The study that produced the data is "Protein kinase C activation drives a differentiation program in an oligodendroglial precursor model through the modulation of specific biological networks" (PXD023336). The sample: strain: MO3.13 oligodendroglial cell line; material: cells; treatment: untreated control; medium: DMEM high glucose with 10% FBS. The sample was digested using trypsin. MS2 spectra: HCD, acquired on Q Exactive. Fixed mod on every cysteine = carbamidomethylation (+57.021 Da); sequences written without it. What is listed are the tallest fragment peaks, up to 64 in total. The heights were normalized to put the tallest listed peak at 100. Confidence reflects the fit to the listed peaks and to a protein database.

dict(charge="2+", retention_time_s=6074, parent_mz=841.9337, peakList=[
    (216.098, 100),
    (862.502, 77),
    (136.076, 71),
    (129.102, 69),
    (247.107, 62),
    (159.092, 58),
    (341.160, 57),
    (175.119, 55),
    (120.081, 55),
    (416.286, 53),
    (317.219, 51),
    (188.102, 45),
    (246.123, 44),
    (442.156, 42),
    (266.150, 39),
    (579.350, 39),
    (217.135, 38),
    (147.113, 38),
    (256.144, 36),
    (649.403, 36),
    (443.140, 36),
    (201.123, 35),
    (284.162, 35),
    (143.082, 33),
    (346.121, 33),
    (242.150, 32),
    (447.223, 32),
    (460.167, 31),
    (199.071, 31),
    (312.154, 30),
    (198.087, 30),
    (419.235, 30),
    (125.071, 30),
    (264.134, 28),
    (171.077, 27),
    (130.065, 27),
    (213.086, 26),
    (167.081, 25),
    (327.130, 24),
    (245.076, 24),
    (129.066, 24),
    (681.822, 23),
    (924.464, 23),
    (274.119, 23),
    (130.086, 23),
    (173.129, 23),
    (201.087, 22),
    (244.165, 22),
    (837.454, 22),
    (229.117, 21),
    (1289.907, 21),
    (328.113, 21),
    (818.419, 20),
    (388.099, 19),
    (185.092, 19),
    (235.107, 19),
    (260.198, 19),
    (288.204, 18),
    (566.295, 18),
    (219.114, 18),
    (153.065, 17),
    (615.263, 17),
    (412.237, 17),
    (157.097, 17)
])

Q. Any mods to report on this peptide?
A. No.

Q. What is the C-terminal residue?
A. Residue: lysine (K).

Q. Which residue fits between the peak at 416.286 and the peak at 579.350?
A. The gap comes to 163.064. The residue that fits is tyrosine (Y), residue mass 163.063.

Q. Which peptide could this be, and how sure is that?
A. NTEDITFPSVYVGLK
Est. probability: 99%

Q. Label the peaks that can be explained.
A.
120.081 → imm. F
129.102 → y1-H2O
130.086 → y1-NH3
136.076 → imm. Y
147.113 → y1
188.102 → a2
198.087 → b2-H2O
199.071 → b2-NH3
216.098 → b2
260.198 → y2
266.150 → int PSV-H2O
284.162 → int PSV
317.219 → y3
327.130 → b3-H2O
328.113 → b3-NH3
346.121 → int TED
416.286 → y4
442.156 → b4-H2O
443.140 → b4-NH3
447.223 → int PSVY
460.167 → b4
579.350 → y5
862.502 → y8

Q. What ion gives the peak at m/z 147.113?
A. m/z 147.113 corresponds to y1, i.e. the last residue (K), charge 1+.

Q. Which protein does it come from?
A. Tripartite motif-containing protein 16 (TRIM16, O95361), residues 290 to 304.

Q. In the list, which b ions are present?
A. b2 and b4.

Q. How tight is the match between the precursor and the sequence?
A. Calculation gives m/z 841.9354, hence an error of -2.1 ppm.